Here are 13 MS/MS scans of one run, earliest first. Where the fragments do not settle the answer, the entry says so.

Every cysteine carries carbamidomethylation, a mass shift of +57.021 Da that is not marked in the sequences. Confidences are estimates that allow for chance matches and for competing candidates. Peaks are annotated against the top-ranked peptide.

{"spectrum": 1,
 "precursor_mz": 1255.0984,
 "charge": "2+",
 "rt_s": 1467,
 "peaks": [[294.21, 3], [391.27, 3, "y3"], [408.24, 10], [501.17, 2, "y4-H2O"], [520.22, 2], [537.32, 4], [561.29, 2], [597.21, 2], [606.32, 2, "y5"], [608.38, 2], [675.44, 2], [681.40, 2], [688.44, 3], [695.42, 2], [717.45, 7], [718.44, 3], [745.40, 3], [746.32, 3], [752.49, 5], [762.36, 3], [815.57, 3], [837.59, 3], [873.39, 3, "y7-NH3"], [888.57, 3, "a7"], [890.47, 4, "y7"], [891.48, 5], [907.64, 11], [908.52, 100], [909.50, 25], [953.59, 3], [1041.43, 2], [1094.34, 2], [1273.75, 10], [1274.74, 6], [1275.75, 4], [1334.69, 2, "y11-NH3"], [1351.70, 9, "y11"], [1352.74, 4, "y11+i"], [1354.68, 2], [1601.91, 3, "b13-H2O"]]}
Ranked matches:
  QYFLQHVNQNTVFFHSQDEK - 60%

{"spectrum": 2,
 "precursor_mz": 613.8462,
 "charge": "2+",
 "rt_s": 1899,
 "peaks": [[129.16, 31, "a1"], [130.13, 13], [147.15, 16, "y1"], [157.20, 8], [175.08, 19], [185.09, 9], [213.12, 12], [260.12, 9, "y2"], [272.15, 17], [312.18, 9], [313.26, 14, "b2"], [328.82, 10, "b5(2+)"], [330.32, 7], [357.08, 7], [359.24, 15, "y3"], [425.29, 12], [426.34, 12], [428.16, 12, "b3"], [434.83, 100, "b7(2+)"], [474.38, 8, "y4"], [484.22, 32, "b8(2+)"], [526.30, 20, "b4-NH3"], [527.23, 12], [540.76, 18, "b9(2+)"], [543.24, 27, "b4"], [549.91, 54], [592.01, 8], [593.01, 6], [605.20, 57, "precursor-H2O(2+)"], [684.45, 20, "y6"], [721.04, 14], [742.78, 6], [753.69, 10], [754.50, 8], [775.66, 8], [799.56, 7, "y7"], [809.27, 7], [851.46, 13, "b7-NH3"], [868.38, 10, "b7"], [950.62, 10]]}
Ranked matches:
  RRDDLPDVLK - 99%
Chemical formula: C52H91N17O17
Theoretical neutral mass: 1225.6779 Da
Share of listed intensity explained: 61%

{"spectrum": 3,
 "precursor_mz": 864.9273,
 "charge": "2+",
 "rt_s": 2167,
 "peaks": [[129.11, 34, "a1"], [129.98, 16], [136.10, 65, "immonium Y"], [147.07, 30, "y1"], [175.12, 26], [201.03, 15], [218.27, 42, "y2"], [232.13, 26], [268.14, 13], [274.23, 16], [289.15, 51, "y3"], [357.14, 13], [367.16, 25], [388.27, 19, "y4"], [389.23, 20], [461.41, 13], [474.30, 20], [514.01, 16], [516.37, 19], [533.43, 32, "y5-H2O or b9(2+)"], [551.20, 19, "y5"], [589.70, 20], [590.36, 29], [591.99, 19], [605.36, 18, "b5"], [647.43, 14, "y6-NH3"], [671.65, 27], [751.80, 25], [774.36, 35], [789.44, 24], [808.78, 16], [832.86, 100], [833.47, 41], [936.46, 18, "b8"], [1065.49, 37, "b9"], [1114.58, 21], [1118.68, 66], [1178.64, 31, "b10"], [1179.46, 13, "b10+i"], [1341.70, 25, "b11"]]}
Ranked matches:
  RLTSM[+15.9949]SEDELYVAAK - 99%
Chemical formula: C73H121N19O27S
Theoretical neutral mass: 1727.8400 Da
Share of listed intensity explained: 40%

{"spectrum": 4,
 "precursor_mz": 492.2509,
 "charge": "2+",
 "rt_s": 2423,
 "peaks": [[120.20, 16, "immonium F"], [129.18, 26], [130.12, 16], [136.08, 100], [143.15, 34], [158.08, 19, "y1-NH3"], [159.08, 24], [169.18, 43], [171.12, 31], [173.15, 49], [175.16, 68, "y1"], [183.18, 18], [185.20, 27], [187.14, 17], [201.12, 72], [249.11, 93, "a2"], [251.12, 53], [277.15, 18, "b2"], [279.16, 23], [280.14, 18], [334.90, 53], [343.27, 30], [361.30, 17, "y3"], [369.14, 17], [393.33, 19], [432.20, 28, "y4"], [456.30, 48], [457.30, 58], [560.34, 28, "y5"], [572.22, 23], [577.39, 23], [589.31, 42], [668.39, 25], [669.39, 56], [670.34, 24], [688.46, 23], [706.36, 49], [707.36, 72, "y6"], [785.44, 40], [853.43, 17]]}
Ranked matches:
  YLFQAGER - 99%
Chemical formula: C45H66N12O13
Theoretical neutral mass: 982.4872 Da
Share of listed intensity explained: 25%

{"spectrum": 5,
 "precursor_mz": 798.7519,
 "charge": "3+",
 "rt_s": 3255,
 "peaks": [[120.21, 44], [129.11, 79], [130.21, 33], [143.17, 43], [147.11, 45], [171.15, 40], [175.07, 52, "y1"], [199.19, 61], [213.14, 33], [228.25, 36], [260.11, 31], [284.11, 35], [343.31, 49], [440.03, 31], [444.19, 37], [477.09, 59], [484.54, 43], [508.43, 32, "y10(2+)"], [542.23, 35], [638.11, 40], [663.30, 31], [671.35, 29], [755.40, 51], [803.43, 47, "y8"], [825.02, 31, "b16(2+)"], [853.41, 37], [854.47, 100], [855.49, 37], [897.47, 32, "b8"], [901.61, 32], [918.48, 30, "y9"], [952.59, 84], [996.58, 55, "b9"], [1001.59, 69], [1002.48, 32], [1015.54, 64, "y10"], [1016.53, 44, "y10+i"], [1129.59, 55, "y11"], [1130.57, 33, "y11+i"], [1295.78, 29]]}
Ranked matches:
  YLHDGPLTVVAVNPDGTGGDLKR - 90%
Chemical formula: C105H168N30O34
Theoretical neutral mass: 2393.2339 Da
Share of listed intensity explained: 27%

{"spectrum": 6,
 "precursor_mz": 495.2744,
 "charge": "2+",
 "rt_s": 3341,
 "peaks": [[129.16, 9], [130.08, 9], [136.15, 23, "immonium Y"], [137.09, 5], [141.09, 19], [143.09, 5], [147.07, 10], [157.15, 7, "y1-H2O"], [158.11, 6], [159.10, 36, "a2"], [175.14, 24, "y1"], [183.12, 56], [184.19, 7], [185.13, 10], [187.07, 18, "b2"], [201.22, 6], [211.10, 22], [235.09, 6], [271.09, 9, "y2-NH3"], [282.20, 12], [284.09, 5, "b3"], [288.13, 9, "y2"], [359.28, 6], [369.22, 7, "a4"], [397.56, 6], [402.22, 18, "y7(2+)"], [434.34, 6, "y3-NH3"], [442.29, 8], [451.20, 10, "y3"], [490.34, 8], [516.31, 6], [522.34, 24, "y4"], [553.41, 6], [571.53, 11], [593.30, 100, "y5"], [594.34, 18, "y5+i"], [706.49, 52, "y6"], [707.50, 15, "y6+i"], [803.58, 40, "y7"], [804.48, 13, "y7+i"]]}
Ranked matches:
  GEPLAAYLR - 99%
Chemical formula: C45H72N12O13
Theoretical neutral mass: 988.5342 Da
Share of listed intensity explained: 65%

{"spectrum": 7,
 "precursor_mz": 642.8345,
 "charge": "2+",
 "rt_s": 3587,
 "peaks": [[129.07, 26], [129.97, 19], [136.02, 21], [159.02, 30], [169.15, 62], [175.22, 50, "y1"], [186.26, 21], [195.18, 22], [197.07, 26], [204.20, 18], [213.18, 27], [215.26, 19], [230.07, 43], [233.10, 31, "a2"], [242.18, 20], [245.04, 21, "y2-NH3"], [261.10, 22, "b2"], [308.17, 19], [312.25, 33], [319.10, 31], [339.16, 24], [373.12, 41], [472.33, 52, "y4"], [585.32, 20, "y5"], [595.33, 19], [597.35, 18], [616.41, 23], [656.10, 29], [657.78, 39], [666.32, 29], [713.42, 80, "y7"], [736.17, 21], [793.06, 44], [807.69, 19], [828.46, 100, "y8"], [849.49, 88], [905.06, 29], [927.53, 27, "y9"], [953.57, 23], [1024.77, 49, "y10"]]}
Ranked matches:
  MEPVDGALPLSR - 99%
Chemical formula: C55H93N15O18S
Theoretical neutral mass: 1283.6544 Da
Share of listed intensity explained: 34%

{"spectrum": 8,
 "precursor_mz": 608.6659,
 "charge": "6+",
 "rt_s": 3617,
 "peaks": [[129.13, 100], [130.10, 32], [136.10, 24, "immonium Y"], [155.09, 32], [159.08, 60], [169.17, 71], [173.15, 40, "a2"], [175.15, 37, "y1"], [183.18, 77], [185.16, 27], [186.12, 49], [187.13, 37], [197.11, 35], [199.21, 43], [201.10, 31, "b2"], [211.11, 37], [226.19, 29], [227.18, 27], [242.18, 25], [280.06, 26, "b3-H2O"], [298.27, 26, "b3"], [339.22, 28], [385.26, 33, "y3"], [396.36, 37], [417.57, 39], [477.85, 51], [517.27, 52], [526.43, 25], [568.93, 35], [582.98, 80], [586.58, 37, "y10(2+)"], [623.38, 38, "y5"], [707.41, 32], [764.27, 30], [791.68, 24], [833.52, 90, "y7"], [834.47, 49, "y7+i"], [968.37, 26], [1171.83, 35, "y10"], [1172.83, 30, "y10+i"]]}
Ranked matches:
  EAPVTSDGPHYPLPLTGEGTTGLGKPLKPITHPLR - 90%
Chemical formula: C165H264N44O49
Theoretical neutral mass: 3645.9519 Da
Share of listed intensity explained: 30%

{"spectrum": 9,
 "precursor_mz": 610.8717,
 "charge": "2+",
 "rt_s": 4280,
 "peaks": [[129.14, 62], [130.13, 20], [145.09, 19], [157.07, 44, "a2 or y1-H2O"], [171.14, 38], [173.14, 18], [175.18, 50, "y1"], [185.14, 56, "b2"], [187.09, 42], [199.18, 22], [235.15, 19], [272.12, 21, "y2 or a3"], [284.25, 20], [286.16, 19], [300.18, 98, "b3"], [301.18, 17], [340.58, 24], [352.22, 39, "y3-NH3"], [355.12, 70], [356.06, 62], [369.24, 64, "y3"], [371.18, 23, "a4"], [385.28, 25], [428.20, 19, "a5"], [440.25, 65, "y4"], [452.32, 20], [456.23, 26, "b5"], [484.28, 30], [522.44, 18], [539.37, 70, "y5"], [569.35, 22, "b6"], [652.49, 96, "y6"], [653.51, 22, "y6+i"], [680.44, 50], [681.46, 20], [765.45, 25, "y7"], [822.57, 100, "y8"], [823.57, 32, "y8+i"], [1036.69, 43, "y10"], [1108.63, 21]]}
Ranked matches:
  LADVGILVAPPR - 99%
Chemical formula: C56H97N15O15
Theoretical neutral mass: 1219.7289 Da
Share of listed intensity explained: 59%

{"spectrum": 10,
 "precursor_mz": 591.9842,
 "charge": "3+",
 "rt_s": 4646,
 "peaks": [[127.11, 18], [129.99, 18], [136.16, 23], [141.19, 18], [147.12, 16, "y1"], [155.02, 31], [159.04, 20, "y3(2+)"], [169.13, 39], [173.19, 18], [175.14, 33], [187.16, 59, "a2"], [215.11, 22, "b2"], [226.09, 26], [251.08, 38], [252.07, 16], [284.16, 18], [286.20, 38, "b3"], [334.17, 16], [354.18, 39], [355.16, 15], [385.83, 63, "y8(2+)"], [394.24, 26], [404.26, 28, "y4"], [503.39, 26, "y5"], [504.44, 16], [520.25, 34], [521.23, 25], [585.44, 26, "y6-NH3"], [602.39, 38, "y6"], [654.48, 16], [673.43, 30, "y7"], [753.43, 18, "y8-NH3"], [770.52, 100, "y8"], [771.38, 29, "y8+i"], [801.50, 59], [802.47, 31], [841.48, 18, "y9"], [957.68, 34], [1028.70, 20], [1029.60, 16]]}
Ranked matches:
  VDAFVDASGAAPAVVSGIK - 99%
Chemical formula: C79H128N20O26
Theoretical neutral mass: 1772.9309 Da
Share of listed intensity explained: 45%

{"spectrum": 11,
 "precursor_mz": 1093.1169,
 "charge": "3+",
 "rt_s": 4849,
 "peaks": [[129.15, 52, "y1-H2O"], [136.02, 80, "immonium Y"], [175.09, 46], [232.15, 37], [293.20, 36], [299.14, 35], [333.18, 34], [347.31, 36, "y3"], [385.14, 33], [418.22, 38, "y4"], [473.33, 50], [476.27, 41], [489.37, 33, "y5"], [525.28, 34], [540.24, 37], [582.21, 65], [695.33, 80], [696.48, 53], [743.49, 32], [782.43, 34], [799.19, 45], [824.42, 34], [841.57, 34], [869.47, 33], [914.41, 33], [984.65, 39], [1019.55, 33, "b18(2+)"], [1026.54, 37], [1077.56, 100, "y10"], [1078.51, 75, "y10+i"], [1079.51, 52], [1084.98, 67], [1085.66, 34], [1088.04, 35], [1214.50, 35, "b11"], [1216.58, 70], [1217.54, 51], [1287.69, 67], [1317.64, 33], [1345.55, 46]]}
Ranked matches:
  NGHEPIDCGAYEYDADDDYPAFCIAAAEK - 60%

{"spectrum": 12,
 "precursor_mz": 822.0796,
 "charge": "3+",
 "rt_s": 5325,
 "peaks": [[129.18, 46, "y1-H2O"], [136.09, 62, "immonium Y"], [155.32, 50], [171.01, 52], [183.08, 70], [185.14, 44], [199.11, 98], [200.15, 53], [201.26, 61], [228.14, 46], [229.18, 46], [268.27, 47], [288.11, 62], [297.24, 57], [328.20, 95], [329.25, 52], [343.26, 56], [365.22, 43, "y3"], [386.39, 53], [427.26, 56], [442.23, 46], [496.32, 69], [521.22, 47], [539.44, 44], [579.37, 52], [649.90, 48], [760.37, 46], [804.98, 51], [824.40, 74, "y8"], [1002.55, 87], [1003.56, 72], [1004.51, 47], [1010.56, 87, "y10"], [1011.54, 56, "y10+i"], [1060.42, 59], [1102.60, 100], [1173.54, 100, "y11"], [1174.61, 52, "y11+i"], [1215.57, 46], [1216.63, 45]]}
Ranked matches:
  VNTVAPGLIDTPIYGEGEGSEAFK - 60%

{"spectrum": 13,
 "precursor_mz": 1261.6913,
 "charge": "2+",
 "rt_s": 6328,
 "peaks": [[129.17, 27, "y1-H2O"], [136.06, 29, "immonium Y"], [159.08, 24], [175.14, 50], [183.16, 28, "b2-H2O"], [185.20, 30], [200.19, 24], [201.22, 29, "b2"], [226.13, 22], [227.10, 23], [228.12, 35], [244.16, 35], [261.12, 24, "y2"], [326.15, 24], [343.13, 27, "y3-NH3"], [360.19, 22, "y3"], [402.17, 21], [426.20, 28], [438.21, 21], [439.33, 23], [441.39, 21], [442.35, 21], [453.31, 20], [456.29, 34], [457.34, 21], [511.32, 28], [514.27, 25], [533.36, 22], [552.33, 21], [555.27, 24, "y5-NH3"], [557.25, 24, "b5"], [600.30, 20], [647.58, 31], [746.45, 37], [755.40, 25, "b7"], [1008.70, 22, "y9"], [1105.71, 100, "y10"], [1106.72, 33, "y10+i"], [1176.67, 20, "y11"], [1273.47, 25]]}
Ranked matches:
  TVINEVVAEYDIAPPPELLVVNK - 90%
Chemical formula: C116H188N26O36
Theoretical neutral mass: 2521.3680 Da
Share of listed intensity explained: 39%

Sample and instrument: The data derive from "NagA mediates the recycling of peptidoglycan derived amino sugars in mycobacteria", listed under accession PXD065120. Organism: Mycolicibacterium smegmatis. The sample: material: whole cells; medium: Middlebrook 7H9; time: mid-exponential phase (OD600 0.8); genotype: wild type. The digest was prepared with trypsin. Note that the instrument was Orbitrap Fusion. Fragments were measured at unit resolution, so match them within 0.5 m/z.